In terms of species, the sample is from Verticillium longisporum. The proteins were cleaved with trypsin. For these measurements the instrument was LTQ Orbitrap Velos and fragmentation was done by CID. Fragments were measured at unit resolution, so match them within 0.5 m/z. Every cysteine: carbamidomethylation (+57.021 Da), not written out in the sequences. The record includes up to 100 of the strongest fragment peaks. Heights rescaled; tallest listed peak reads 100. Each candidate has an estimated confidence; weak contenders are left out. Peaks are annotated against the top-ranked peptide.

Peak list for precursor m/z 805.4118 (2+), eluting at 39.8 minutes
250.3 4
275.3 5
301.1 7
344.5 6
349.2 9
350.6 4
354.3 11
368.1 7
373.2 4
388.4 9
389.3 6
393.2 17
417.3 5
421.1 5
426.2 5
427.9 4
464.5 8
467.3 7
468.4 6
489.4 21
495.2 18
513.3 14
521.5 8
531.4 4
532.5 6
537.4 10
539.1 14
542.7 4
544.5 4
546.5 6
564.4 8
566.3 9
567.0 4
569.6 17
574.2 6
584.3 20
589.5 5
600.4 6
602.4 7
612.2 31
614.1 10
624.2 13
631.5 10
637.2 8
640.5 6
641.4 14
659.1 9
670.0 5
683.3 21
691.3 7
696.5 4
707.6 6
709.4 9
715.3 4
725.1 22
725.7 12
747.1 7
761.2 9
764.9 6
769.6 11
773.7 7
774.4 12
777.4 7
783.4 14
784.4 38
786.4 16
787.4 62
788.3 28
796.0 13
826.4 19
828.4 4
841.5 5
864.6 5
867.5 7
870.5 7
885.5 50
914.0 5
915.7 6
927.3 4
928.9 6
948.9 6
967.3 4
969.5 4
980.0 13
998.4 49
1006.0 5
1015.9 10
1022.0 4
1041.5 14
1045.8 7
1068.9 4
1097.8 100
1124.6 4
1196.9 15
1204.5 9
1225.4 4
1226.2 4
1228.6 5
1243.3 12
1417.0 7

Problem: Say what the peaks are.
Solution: 349.2: y(3) +SSR; 683.3: y(6) +NYG; 784.4: y(7) +T; 885.5: y(8) +T; 998.4: y(9) +L; 1097.8: y(10) +V; 301.1: b(4); 513.3: b(6) +LV; 612.2: b(7) +V; 725.7: b(8) +L; 826.4: b(9) +T; 1041.5: b(11) +TN; 1204.5: b(12) +Y; 867.5: y(8)-H2O; 495.2: b(6)-H2O; 584.3: a(7)

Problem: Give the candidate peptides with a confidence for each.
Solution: AGGDLVVLTTNYGSSR (very high, 99%)

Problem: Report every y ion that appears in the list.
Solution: y3, y6, y7, y8, y9 and y10.

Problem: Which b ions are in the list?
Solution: b4, b6, b7, b8, b9, b11 and b12.

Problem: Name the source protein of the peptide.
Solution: Glycosyl hydrolase family 13 catalytic domain-containing protein (BN1723_016665, A0A0G4NIN8), residues 399 to 414; number of other genes with the same peptide: 4.